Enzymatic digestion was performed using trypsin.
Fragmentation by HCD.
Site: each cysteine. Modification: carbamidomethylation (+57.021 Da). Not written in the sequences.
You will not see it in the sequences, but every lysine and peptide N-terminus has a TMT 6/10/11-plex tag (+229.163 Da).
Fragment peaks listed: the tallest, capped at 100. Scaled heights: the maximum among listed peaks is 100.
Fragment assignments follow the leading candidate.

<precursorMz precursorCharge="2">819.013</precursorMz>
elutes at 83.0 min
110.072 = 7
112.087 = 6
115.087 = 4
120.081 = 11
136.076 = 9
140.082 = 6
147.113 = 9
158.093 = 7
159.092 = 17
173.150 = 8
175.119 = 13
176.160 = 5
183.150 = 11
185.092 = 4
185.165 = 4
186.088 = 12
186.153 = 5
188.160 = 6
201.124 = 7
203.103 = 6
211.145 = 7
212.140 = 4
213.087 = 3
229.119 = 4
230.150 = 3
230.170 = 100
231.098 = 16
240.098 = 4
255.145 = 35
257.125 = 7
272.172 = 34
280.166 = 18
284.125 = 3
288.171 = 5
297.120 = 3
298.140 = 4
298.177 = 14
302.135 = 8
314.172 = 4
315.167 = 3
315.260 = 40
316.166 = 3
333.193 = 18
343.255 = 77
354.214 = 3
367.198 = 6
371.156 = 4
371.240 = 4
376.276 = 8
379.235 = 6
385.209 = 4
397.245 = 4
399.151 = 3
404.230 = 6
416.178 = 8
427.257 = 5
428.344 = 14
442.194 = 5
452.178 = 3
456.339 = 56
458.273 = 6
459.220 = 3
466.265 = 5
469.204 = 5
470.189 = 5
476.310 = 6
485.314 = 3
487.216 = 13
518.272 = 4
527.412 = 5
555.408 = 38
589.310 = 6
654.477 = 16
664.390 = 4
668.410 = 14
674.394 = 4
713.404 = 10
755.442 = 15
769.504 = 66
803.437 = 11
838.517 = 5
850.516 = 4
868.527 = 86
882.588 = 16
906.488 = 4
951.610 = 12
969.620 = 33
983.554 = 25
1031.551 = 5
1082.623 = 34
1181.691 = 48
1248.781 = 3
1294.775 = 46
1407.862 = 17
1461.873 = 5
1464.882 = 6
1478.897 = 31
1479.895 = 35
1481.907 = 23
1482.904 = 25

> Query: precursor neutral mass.
It comes to 1636.011 Da, via (m/z − 1.00728) × 2.

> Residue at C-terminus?
Arginine, symbol R.

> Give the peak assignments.
175.119 → y1 +R
272.172 → y2 +P
371.240 → y3 +V
458.273 → y4 +S
668.410 → y6 +PI
755.442 → y7 +S
868.527 → y8 +I
983.554 → y9 +D
1082.623 → y10 +V
1181.691 → y11 +V
1294.775 → y12 +I
343.255 → b1 +L
456.339 → b2 +I
555.408 → b3 +V
654.477 → b4 +V
769.504 → b5 +D
882.588 → b6 +I
969.620 → b7 +S
158.093 → y1-NH3
255.145 → y2-NH3
354.214 → y3-NH3
850.516 → y8-H2O
951.610 → b7-H2O
1248.781 → b10-H2O
315.260 → a1
428.344 → a2
527.412 → a3
183.150 → internal PI-CO
185.092 → internal SP
201.124 → internal IS
211.145 → internal PI
229.119 → internal DI
280.166 → internal ISP-H2O
298.177 → internal ISP
314.172 → internal VVD
385.209 → internal SPIS
397.245 → internal PISV
427.257 → internal IVVD
112.087 → immonium R-NH3
230.170 → whole tag

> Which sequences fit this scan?
LIVVDISPISVPR
Confidence in the match: near certain
Alternatives: none

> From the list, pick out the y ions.
y1, y2, y3, y4, y6, y7, y8, y9, y10, y11 and y12.

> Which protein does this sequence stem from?
sn-1-specific diacylglycerol lipase ABHD11 (CG2059-RA, C1C597), residues 149 to 161 (other genes whose proteins hold it: 2).

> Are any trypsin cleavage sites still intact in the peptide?
None.